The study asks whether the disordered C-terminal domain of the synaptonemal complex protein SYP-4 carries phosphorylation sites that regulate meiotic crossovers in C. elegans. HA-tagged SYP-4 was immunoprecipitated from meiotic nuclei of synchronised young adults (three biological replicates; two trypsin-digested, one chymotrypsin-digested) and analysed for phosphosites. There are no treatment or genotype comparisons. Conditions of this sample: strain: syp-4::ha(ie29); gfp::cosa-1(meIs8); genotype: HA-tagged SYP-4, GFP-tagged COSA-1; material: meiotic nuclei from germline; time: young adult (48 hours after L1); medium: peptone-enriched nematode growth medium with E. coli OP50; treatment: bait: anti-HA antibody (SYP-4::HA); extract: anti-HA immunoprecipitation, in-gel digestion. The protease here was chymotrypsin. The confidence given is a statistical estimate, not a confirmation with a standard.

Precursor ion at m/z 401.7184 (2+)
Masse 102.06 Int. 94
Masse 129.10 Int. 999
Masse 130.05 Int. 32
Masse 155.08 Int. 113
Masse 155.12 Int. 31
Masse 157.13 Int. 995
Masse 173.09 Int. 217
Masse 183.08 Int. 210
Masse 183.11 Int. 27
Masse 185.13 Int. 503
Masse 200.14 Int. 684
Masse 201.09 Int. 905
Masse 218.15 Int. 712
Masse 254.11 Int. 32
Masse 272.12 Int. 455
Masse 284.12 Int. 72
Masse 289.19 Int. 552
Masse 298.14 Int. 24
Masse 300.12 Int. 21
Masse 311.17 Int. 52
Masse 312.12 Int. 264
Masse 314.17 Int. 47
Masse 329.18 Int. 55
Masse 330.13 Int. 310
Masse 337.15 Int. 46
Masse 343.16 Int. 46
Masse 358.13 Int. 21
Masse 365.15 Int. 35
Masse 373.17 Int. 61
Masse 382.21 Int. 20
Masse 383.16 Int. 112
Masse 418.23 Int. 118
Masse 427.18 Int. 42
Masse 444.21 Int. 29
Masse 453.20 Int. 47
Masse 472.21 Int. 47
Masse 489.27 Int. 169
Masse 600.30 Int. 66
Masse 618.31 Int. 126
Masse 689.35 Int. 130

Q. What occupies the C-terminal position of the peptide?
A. Alanine (A)

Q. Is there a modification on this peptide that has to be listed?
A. Nope.

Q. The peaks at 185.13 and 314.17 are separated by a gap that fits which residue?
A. Subtraction gives 129.04, which matches the residue mass of glutamate (E) (129.04).

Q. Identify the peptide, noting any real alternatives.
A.
1. LAEAEAKA - secure, 99%

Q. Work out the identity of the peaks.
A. 102.06 = Imm-E | 157.13 = a2 | 173.09 = internal AE-CO | 183.08 = internal AE-H2O | 185.13 = b2 | 200.14 = y2-H2O | 201.09 = internal AE | 218.15 = y2 | 254.11 = internal AEA-H2O | 272.12 = internal AEA | 289.19 = y3 | 311.17 = internal EAK-H2O | 312.12 = internal EAE-H2O | 314.17 = b3 | 329.18 = internal EAK | 330.13 = internal EAE | 418.23 = y4 | 489.27 = y5 | 600.30 = y6-H2O | 618.31 = y6 | 689.35 = y7

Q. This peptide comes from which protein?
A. Large ribosomal subunit protein uL3 (rpl-3, P50880), residues 394 to 401.

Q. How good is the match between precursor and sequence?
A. A theoretical m/z of 401.7189 puts the error at -1.2 ppm.

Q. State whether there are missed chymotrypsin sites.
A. Missed sites: 1, after L1.

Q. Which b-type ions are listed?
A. b2 and b3.